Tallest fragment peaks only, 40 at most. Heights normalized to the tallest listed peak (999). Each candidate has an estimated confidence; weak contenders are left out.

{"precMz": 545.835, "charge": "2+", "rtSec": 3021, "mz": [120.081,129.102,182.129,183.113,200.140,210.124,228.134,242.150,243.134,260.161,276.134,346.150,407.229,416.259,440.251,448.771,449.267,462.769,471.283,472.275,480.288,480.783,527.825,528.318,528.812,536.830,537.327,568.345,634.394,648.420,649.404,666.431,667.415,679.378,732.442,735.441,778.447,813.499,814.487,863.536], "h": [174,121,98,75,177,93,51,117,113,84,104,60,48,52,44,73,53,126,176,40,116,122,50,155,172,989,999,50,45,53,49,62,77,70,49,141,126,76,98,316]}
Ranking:
1. QVKTKVFQL: 0.99
Modified residues: none
Elemental formula: C51H87N13O13
Calculated mass: 1089.6546 Da
Bonds covered: 6 of 8
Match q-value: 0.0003
Source protein: Alpha-2-macroglobulin (A2M, P01023)
Protein positions: 303-311
Observed mass: 1089.655 Da
Order taken from the database: Q1-V2, K5-V6
Assignments: 120.08 (F immonium); 200.14 (a2); 210.12 (b2-H2O); 228.13 (b2); 242.15 (y2-H2O); 243.13 (y2-NH3); 260.16 (y2); 276.13 (int. FQ); 407.23 (y3); 416.26 (b7^2); 440.25 (b4-NH3); 471.28 (b8-H2O^2); 480.29 (b8^2); 536.83 (p-H2O^2); 537.33 (p-NH3^2); 568.35 (b5-NH3); 634.39 (y5); 666.43 (b6-H2O); 667.42 (b6-NH3); 735.44 (y6); 813.50 (b7-H2O); 814.49 (b7-NH3); 863.54 (y7)

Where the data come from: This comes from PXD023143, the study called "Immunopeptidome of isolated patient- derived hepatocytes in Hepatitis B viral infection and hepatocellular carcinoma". Biological source: Homo sapiens. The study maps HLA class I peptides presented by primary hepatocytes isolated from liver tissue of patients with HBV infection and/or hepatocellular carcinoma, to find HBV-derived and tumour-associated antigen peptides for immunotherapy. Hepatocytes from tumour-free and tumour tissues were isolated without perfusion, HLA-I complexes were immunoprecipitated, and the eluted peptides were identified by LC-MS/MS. Sample details: extract: HLA-I bound peptides (immunoprecipitation). The peptides were analyzed without enzymatic digestion. The peptide ions were fragmented by HCD; the mass spectrometer was Orbitrap Fusion Lumos.